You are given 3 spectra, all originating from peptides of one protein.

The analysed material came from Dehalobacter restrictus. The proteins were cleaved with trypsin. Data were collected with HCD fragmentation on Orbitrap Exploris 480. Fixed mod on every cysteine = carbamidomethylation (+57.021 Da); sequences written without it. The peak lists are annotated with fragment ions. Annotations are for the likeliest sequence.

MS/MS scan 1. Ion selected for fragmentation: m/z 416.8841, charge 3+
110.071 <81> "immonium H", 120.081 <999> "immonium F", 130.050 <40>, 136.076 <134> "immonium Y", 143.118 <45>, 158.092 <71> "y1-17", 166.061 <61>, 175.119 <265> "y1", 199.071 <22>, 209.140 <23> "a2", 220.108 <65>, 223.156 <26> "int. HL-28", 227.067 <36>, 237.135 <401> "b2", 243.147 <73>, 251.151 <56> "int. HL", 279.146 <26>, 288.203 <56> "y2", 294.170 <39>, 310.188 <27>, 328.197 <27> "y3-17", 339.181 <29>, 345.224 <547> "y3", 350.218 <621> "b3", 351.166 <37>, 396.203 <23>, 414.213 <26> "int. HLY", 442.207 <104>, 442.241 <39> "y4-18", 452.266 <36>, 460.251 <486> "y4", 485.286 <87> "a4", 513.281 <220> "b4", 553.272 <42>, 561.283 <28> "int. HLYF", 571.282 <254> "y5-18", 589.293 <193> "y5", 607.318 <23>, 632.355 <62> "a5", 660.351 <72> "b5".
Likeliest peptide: VHLYFEDGLR
Chance of being right: 99%

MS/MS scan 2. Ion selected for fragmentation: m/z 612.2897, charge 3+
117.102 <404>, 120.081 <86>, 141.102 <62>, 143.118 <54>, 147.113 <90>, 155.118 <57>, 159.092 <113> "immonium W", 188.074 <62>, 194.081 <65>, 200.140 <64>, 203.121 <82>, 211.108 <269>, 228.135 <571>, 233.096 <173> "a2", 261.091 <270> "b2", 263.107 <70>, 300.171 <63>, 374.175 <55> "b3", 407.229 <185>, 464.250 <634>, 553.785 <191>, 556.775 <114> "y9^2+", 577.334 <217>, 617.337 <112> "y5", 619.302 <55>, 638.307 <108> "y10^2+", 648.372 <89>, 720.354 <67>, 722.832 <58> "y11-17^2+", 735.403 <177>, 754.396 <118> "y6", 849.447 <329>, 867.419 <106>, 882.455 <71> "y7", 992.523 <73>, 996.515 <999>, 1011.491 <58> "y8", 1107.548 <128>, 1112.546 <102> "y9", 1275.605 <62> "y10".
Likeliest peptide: MELWYTEQHTQNVR
Chance of being right: 99%
Apparently also in the isolation window: VQFNSAIGPYK (2+, m/z 612.32): y1 147.113, b2 228.135, y3 407.229, y4 464.250, y5 577.334, y6 648.372, y7 735.403, y8 849.447, y9 996.515

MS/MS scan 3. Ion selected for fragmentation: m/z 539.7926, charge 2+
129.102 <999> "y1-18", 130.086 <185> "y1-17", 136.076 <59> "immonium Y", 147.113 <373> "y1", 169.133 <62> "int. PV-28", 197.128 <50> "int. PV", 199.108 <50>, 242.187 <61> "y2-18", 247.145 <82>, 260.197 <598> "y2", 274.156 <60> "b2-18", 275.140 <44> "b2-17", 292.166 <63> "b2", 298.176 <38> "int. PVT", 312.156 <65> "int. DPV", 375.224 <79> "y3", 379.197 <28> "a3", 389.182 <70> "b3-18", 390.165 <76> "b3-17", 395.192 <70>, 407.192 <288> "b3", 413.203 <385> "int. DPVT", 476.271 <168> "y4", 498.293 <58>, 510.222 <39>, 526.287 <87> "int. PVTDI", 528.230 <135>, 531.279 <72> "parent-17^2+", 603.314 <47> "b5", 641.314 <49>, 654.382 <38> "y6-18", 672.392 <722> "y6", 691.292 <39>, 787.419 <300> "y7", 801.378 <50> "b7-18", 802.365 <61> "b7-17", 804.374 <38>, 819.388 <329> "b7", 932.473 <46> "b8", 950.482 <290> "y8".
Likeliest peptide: KYDPVTDIK
Chance of being right: 99%

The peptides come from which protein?
Polyamine aminopropyltransferase (speE, A0A857DGS8).

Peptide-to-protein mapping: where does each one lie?
MELWYTEQHTQNVR (1-14), VHLYFEDGLR (131-140), KYDPVTDIK (238-246).

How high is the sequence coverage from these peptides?
They cover 33 of 284 residues (12%).